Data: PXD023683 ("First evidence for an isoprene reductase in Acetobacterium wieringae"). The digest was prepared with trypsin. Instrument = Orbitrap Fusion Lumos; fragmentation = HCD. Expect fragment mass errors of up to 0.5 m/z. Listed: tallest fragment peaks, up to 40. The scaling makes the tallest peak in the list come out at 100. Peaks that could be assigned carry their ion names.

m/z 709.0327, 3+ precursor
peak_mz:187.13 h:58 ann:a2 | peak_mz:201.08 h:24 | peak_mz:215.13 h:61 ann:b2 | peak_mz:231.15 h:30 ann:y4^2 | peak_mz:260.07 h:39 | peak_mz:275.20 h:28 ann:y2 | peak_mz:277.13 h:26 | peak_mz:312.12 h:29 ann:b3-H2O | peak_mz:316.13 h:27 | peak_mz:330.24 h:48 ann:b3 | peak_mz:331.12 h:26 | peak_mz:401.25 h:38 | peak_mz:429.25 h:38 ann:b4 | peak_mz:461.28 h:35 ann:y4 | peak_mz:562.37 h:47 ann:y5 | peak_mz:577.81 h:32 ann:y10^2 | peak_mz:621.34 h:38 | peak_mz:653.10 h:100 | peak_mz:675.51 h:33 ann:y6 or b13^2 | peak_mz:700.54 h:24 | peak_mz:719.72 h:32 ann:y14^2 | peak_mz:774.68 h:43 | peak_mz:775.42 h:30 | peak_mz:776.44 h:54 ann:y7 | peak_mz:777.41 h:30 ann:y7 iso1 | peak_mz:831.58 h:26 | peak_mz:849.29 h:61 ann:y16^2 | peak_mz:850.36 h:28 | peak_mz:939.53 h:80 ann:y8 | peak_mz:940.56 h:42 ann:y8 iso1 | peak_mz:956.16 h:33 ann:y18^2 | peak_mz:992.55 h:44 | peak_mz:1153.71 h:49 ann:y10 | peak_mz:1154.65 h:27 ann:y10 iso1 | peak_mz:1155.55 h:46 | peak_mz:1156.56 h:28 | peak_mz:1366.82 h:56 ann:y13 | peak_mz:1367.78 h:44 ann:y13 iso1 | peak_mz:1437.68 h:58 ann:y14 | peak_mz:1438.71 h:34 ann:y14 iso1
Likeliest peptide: ITDVMQAGGVDVYTITADKK, 0.99
Modifications: none | Molecular formula: C92H153N23O32S | Matched intensity: 64% | Neutral mass: 2124.076 Da